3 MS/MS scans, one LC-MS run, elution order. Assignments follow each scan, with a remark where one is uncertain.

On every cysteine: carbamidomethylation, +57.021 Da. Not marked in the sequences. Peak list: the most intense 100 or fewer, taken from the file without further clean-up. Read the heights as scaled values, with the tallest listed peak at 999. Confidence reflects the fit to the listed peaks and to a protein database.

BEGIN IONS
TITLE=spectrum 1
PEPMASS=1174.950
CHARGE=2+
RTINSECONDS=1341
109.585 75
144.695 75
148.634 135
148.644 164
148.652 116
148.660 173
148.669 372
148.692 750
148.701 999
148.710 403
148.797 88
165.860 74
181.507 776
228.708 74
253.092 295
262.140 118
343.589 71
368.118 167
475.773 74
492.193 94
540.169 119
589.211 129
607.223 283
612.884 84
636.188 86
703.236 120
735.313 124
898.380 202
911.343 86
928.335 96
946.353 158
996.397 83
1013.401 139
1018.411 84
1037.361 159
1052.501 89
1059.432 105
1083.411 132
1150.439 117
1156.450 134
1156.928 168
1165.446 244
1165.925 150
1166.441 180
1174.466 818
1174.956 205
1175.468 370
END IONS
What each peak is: nothing assigned
Candidates: not identified

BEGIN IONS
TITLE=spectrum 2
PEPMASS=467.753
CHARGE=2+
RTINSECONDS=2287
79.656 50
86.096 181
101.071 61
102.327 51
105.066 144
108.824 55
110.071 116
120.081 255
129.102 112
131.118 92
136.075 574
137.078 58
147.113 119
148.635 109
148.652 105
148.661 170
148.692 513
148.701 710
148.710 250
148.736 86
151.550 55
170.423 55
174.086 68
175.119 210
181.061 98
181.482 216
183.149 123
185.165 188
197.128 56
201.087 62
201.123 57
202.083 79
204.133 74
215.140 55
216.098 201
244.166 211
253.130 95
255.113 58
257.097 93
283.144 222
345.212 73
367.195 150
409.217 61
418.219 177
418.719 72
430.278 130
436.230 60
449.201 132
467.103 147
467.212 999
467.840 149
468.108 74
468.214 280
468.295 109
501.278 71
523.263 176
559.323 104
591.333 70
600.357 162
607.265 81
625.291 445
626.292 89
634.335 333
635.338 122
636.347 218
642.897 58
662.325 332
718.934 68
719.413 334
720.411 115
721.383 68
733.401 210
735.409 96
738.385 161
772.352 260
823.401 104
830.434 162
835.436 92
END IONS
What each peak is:
y1 +R 175.119
y5 625.291
y6 +L 738.385
y7 +P 835.436
y7++ 418.219
b2 +VP 197.128
y7-H2O++ 409.217
imm. L/I 86.096
imm. Y 136.075
imm. Y isotope 137.078
y7++ isotope 418.719
y5 isotope 626.292
Candidates:
#1 VPLSAYER [low, 50%]

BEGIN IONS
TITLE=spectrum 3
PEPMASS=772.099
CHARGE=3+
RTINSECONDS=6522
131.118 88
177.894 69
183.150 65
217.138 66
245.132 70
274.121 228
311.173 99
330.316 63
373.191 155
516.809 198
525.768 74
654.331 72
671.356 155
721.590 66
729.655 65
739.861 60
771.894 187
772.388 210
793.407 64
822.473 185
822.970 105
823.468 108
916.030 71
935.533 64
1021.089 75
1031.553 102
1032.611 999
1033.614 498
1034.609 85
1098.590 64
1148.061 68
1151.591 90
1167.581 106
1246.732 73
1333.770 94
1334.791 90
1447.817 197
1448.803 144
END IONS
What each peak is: nothing assigned
Candidates: none found

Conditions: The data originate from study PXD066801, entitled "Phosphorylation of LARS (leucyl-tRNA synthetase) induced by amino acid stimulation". Sample species: Homo sapiens. HEK293T cells transfected with FLAG-LARS; RIPA lysis, anti-FLAG resin pull-down, SDS-PAGE, in-gel trypsin digestion of LARS band, graphite desalting; label-free LC-MS/MS on Orbitrap Eclipse. Recorded for this sample: strain: HEK293T; material: cells; genotype: overexpression of FLAG-tagged LARS; extract: anti-FLAG affinity purification, in-gel digest of LARS band. Digestion was done with trypsin. Instrument | Orbitrap Eclipse.